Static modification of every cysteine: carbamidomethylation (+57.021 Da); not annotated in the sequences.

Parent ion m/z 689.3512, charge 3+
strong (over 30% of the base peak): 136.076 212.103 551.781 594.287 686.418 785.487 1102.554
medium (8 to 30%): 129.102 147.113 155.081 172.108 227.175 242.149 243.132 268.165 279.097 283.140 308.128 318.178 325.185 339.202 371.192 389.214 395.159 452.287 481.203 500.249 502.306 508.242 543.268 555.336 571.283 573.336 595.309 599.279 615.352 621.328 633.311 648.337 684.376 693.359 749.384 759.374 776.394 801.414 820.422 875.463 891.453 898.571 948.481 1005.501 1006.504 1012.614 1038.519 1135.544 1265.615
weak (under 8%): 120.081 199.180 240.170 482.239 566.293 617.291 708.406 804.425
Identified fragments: y(1) +K 147.113 | y(6) 749.384 | y(7) +A 820.422 | y(8) +Q 948.481 | y(9) +G 1005.501 | y(10) +P 1102.554 | y(10)++ 551.781 | y(11) +Y 1265.615 | y(11)++ 633.311 | b(2) +YD 279.097 | b(6) 617.291 | b(8) +AL 801.414 | y(1)-H2O 129.102 | y(10)-NH3++ 543.268 | b(6)-H2O 599.279 | GIA internal 242.149 | PGI internal 268.165 | PGQ internal 283.140 | APGI internal 339.202 | PGIAL internal 452.287 | PGIALY internal 615.352 | imm. Y 136.076 | y(9) isotope 1006.504
Suggested sequence: YDAPGIALYPGQAQ(+0.98)LLSCK
Confidence: 90%
Formula: C93H144N22O29S | Theoretical neutral mass: 2065.0190 Da | Precursor error: +6.2 ppm | Intensity explained: 46% | Bond coverage: 9 of 18 | Protein match: Proton-activated chloride channel (PACC1, Q9H813) | Observed mass: 2065.032 Da | Order not shown by the fragments: Y1-D2, A3-I6, A7-L8, Q14-C18

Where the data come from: Species of origin: Homo sapiens. The peptides come from proteins digested with trypsin. These are HCD spectra.